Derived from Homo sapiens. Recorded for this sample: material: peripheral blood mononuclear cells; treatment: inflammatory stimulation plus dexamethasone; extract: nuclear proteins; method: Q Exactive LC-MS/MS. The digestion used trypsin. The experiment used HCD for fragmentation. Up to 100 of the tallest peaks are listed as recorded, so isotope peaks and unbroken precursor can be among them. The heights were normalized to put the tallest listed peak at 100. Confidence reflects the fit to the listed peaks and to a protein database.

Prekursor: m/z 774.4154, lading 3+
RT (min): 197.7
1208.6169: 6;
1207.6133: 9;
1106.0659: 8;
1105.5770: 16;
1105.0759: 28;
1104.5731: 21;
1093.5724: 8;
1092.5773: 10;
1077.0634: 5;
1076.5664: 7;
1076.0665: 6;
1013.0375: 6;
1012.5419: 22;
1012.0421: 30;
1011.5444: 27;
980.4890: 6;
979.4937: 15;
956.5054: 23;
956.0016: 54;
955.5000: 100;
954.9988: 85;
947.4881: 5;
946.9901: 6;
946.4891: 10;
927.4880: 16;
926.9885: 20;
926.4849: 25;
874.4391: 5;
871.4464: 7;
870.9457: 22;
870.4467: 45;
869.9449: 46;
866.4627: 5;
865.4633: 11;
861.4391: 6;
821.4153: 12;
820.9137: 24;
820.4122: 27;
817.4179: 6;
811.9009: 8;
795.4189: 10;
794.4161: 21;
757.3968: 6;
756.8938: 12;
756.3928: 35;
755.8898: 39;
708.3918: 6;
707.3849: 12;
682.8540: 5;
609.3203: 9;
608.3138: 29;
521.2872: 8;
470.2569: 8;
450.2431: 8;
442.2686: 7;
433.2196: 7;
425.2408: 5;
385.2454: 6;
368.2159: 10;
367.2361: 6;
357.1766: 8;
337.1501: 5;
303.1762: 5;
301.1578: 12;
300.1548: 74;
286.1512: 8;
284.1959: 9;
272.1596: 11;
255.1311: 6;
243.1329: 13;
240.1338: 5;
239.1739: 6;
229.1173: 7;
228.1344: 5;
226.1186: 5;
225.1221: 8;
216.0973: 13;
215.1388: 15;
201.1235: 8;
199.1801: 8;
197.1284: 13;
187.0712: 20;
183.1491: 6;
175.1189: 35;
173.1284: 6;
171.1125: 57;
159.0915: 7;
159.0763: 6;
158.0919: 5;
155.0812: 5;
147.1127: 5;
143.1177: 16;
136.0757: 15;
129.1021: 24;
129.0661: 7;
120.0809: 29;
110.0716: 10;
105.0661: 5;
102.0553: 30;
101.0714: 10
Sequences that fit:
  LGELGLVEFRDLNASVSAFQR [99%]
Calculated monoisotopic mass: 2320.2175 Da
Bonds covered: 19 of 20
From protein: V-type proton ATPase 116 kDa subunit a 3 (TCIRG1, Q13488)
Residues: 29-49
Organism: Homo sapiens
Neutral mass: 2320.224 Da
Residues the ladder does not order: F9-R10
Fragment annotation: 101.0714 is Imm-Q; 102.0553 is Imm-E; 120.0809 is Imm-F; 143.1177 is a2; 158.0919 is y1-NH3; 159.0763 is int AS; 171.1125 is b2; 175.1189 is y1; 187.0712 is int GE; 201.1235 is int VE-CO; 215.1388 is int EL-CO; 225.1221 is int EL-H2O; 228.1344 is int LN; 229.1173 is int VE; 243.1329 is int EL; 272.1596 is a3; 284.1959 is int LGL; 286.1512 is y2-NH3; 300.1548 is b3; 301.1578 is b3 M+1; 303.1762 is y2; 357.1766 is int GELG; 433.2196 is y3-NH3; 442.2686 is a5; 450.2431 is y3; 470.2569 is b5; 521.2872 is y4; 608.3138 is y5; 609.3203 is y5 M+1; 707.3849 is y6; 708.3918 is y6 M+1; 755.8898 is y13++; 756.3928 is y13++ M+1; 756.8938 is y13++ M+2; 757.3968 is y13++ M+3; 794.4161 is y7; 795.4189 is y7 M+1; 811.9009 is y14-NH3++; 820.4122 is y14++; 820.9137 is y14++ M+1; 821.4153 is y14++ M+2; 861.4391 is y15-NH3++; 865.4633 is y8; 866.4627 is y8 M+1; 869.9449 is y15++; 870.4467 is y15++ M+1; 870.9457 is y15++ M+2; 871.4464 is y15++ M+3; 926.4849 is y16++; 926.9885 is y16++ M+1; 927.4880 is y16++ M+2; 946.4891 is y17-NH3++; 946.9901 is y17-NH3++ M+1; 947.4881 is y17-NH3++ M+2; 954.9988 is y17++; 955.5000 is y17++ M+1; 956.0016 is y17++ M+2; 956.5054 is y17++ M+3; 979.4937 is y9; 980.4890 is y9 M+1; 1011.5444 is y18++; 1012.0421 is y18++ M+1; 1012.5419 is y18++ M+2; 1013.0375 is y18++ M+3; 1076.0665 is y19++; 1076.5664 is y19++ M+1; 1077.0634 is y19++ M+2; 1092.5773 is y10; 1093.5724 is y10 M+1; 1104.5731 is y20++; 1105.0759 is y20++ M+1; 1105.5770 is y20++ M+2; 1207.6133 is y11; 1208.6169 is y11 M+1